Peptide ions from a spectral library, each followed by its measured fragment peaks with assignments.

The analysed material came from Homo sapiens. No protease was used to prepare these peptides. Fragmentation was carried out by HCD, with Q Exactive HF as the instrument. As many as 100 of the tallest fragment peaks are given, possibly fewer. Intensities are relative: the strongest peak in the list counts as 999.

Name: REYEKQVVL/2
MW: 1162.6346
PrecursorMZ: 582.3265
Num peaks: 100
84.0451 90 imm. E-H2O
84.0790 26
84.0816 312 imm. K-NH3
86.0972 144 imm. L/I
101.0716 225 imm. Q
102.0560 42 imm. E
110.0720 92
112.0871 35 imm. R-NH3
116.0711 29
120.0813 64
129.0664 39
129.1027 293
132.1023 61 y1
136.0761 66 imm. Y
147.0769 45
157.1087 36
157.1339 34
159.0772 28
171.0771 32
171.1498 151 internal-VV-CO
173.1287 31
174.1493 33
183.1132 65
183.1496 25
185.1653 26
187.0717 29
187.1445 25
195.1135 78
199.1445 158 internal-VV
200.1401 100 internal-QV-CO
201.1238 28
203.1032 27
210.1243 27
212.1392 25
212.6756 35
212.6880 92
213.1238 49
217.0819 34
222.1239 31
226.1192 38
227.1027 26
228.1346 95 internal-QV
231.1709 221 y2
240.1345 43
243.1344 29
286.1521 48 b2
301.1549 40
325.1004 30
339.2035 45
353.6811 77 b5 2+
356.2296 39 internal-KQV
362.1937 196
380.7035 36
400.1917 108
403.2138 101
408.7044 653 b6-H2O 2+
411.7277 389
417.7101 312 b6 2+
421.2206 28 a3
430.2378 44
430.7368 49
444.7334 218
449.2154 97 b3
451.2683 38
453.2467 588
455.2978 30 internal-KQVV
458.2385 232 b7-H2O 2+
458.7326 131 b7-NH3 2+
461.2640 27
467.2442 869 b7 2+
480.2688 48
485.3094 26
494.2676 335
502.7811 999
502.8238 39
507.7745 65 b8-H2O 2+
508.2682 64 b8-NH3 2+
509.7857 39
516.7781 237 b8 2+
525.7845 64
546.7556 27
550.2637 32 a4
554.3803 30
559.3229 47
573.3222 28 precursor-H2O 2+
573.8132 67 precursor-NH3 2+
578.2582 413 b4
595.2853 258
671.5389 25
690.3638 37
706.3533 543 b5
723.3817 49
805.4216 76
816.4011 73 b6-H2O
834.4141 261 b6
905.4832 183 a7
916.4618 30 b7-NH3
933.3837 27
933.4814 228 b7
1004.5533 24
Confidence in the match: very high, 99%

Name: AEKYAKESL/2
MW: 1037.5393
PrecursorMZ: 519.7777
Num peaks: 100
72.0816 28
73.0475 47
74.7640 14
84.0452 30 imm. E-H2O
84.0814 200 imm. K-NH3
86.0971 114 imm. L/I
88.0399 12
91.0549 67
91.0581 91
101.0715 14
101.1079 15 imm. K
102.0555 74 imm. E
110.0719 30
127.0869 13
129.0982 14
129.1026 930
132.1023 117 y1
136.0762 25 imm. Y
149.0452 249
150.0449 27
155.0818 66
167.0558 326
167.0638 18
168.0546 47
173.0923 248 a2
173.1008 16
173.1289 48
195.1133 23
199.0717 15
200.1398 59
201.0873 159 b2
201.1234 29 y2-H2O
212.2174 55
217.0825 19
219.1343 152 y2
221.0848 49
222.0846 17
222.1236 15
223.0642 69
225.0426 37
226.1553 27
239.0956 95
240.0960 30
240.1344 118
258.1453 24
274.1548 14 y5 2+
281.0514 222
294.1444 12
299.0621 999
299.0826 16
301.1586 16
301.6696 12
311.1714 19 b3-H2O
312.1553 15 b3-NH3
327.9676 11
329.1825 61 b3
330.1669 17 y3-H2O
341.0185 19
344.9770 209
348.1768 14 y3
359.0291 119
363.2032 48 internal-KYA
396.7348 16
401.7079 26 b7-H2O 2+
409.7076 16
410.7114 17 b7 2+
410.7372 12
411.2243 108 y7-NH3 2+
415.0374 166
416.0376 173
416.2160 23 internal-AKES
419.7375 250 y7 2+
454.2302 44 b8 2+
462.7260 11
463.2352 53
464.2500 15 a4
474.2352 73 b4-H2O
475.2547 77 y8-H2O 2+
476.2719 101 y4
484.2586 35 y8 2+
491.2988 28 internal-KYAK
492.2458 172 b4
496.7745 27
501.7659 20
503.5080 12
510.7723 29 precursor-H2O 2+
511.2630 21 precursor-NH3 2+
529.2999 12 y5-H2O
547.3096 146 y5
563.2836 39 b5
579.2788 56
602.3315 45
620.3397 20
691.3746 13 b6
692.3619 35 y6-H2O
707.3723 24
710.3730 211 y6
802.4104 34 b7-H2O
820.4261 12 b7
838.4680 123 y7
Confidence in the match: very high, 99%

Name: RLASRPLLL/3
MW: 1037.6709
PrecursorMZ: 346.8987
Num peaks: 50
72.0816 30
84.0816 11
86.0972 770 imm. L/I
98.9849 17
110.0718 15
118.0869 12
120.0809 14
129.1028 15
132.1023 370 y1
154.1231 13
157.1089 24
174.9928 13
183.1496 24 internal-PL-CO
211.1445 16 internal-PL
211.4782 45
216.0985 11
245.1866 17 y2
270.1705 34
270.1924 11 b2
278.6882 18
284.1725 15 b5-NH3 2+
287.0593 43
292.6854 98 b5 2+
301.1575 13
328.8092 11
328.8775 13
328.9396 39
328.9647 15
329.1822 21
332.6985 36 b6-NH3 2+
340.7202 67
341.2110 63 b6 2+
375.2444 47
383.7566 654
389.2418 17 b7-NH3 2+
397.2621 49
397.7542 624 b7 2+
410.7746 10
431.2935 10
431.7855 71
440.2988 999
454.2961 216 b8 2+
463.2312 12
542.3410 10
567.3378 42 b5-NH3
584.3650 12 b5
610.4064 23
723.4872 11
777.4742 14 b7-NH3
794.5033 35 b7
Confidence in the match: very high, 99%

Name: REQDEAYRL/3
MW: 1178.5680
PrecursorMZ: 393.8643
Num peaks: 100
84.0450 512 imm. E-H2O
84.0814 135
86.0971 325 imm. L/I
88.0399 122 imm. D
101.0715 115 imm. Q
102.0554 552 imm. E
104.0710 30
105.7890 30
110.0718 78
112.0873 72 imm. R-NH3
115.0869 51
116.0711 29
120.0811 184
129.1024 273
130.0502 154
132.1022 155 y1
136.0759 297 imm. Y
146.0809 33
147.0445 31
155.0818 84
157.1088 65
173.1288 37
175.1192 43
181.0971 28
185.0558 30
190.0901 31
198.6033 36 b3-H2O 2+
199.0714 39
201.1231 41
207.1132 41 internal-AY-CO
207.6087 52 b3 2+
211.6113 59
212.7558 112
213.1237 39
217.0822 52 internal-DE-CO
224.6003 51
226.1371 29 y3 2+
227.0669 40 internal-DE-H2O
227.1039 27
233.1650 56
235.1088 32 internal-AY
239.1141 40
241.1304 40
244.2130 46
245.0772 79 internal-DE
246.1171 52
258.1559 37 a2
261.6562 35 y4 2+
264.8737 27
265.1194 39 b4 2+
266.1195 102
268.1407 94 b2-H2O
269.1235 31 b2-NH3
271.1764 105 y2-NH3
280.1170 68
286.1511 399 b2
288.2032 222 y2
289.1221 37
301.1656 50
303.1203 45
303.1455 132
303.1779 231
310.1034 33
312.0308 47
315.6351 197
320.1714 53 internal-YR
324.6400 28
338.1824 269
360.8973 53
374.1824 31
378.9088 43
386.2159 112 a3
391.2089 62 internal-AYR
396.2004 76 b3-H2O
409.2191 262
412.6898 28
414.2094 318 b3
414.2378 33
431.2375 31
451.2665 999 y3
457.2507 104
493.2171 36
494.1999 59
502.2411 61
511.2268 43 b4-H2O
512.2106 215 b4-NH3
520.2545 40 internal-EAYR
522.3040 922 y4
523.2651 29
529.2367 799 b4
538.2602 59
630.2842 75 a5
633.3343 139 y5-H2O
640.2703 36 b5-H2O
641.2543 52 b5-NH3
651.3458 122 y5
658.2792 286 b5
687.3159 35
758.3392 30
1119.2845 30
Confidence in the match: very high, 99%

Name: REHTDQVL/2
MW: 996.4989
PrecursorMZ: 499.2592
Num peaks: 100
70.0659 66
72.0816 272 imm. V
73.4980 11
74.0607 14 imm. T
83.5897 14
84.0452 51 imm. E-H2O
84.0815 57
86.0972 123 imm. L/I
87.7373 12
91.0549 111
93.9299 11
96.0416 13
96.0449 12
101.0715 129 imm. Q
102.0555 30 imm. E
104.1074 13
110.0718 84 imm. H
112.0873 21 imm. R-NH3
115.0872 18
115.1806 11
116.0711 61
120.0812 94
126.6424 12
128.5793 11
129.0663 14
129.1027 109
132.1023 115 y1
134.3331 11
136.0622 22
136.0762 23
141.1027 14
143.1183 23
154.0864 11
155.1182 12
157.0980 12
159.0767 21
166.0536 19
171.1133 26
173.0927 40
173.1288 18
177.0875 20
187.0718 15
197.1290 20
199.1446 13
200.1396 19 internal-QV-CO
205.0976 12
206.9958 13
213.1209 68
217.0826 25 internal-TD
218.1352 11
225.0991 13
228.1355 14 internal-QV
231.1704 86 y2
244.0934 25 internal-DQ
253.0872 15
262.6329 29 b4 2+
268.9911 10
286.1520 30 b2
287.6753 10
288.1135 12
301.1645 15
311.1405 52 b5-H2O 2+
319.6541 16
320.1465 288 b5 2+
327.1302 16 internal-TDQ-H2O
328.6596 178
345.1420 28 internal-TDQ
361.1722 18
361.7132 24
362.1620 37
370.1782 317
375.1701 88 b6-H2O 2+
375.6656 24 b6-NH3 2+
384.1758 999 b6 2+
395.2161 22 a3
402.1934 57
410.7089 26
411.1992 120
419.7127 168
423.2094 64 b3
424.7033 14 b7-H2O 2+
425.1993 23 b7-NH3 2+
433.7086 89 b7 2+
440.9882 14
443.7195 14
449.7496 19
480.2309 20
490.2477 17 precursor-H2O 2+
490.7476 21 precursor-NH3 2+
524.2601 38 b4
550.6141 15
550.9490 14
639.2859 284 b5
739.3438 12
750.3172 19 b6-NH3
767.3446 302 b6
785.3573 18
838.4181 33 a7
866.4097 23 b7
941.4499 12
Confidence in the match: very high, 98%